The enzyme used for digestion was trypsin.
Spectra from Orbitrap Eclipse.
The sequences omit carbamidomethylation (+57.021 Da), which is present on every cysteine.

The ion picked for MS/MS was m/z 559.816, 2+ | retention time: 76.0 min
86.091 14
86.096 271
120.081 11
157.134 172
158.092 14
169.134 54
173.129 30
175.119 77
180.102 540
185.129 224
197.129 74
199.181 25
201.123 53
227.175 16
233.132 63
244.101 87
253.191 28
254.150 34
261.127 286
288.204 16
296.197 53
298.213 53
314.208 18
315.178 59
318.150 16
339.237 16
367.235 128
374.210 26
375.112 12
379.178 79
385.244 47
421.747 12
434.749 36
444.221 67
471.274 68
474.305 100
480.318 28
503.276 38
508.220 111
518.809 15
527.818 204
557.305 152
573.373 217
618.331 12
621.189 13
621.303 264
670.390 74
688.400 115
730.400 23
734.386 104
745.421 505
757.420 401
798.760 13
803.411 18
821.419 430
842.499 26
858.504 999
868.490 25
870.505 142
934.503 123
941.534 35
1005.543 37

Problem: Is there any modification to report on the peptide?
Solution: Yes, the peptide bears oxidation on M2.

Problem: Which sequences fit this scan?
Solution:
- LM[Oxidation]LGDVSVLR (confidence 0.99)

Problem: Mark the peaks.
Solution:
y8: 858.50
y7: 745.42
b2: 261.13
immonium L/I: 86.10
y5: 573.37
precursor-CH4SO 2+: 527.82
b4-CH4SO: 367.24
y6: 688.40
y4: 474.31
y1: 175.12
y6-H2O: 670.39
b2-CH4SO: 197.13
y9-CH4SO 2+: 471.27
a2: 233.13
y9 2+: 503.28
y9: 1005.54
b3: 374.21
internal M[Oxidation]LG: 318.15
y2: 288.20
y1-NH3: 158.09
Probable second peptide in the scan: ALISILEGM[Oxidation]R (2+, m/z 559.82): b2 185.13, b3 298.21, y3 379.18, b4 385.24, y4 508.22, y5 621.30, y6 734.39, y7 821.42, y8 934.50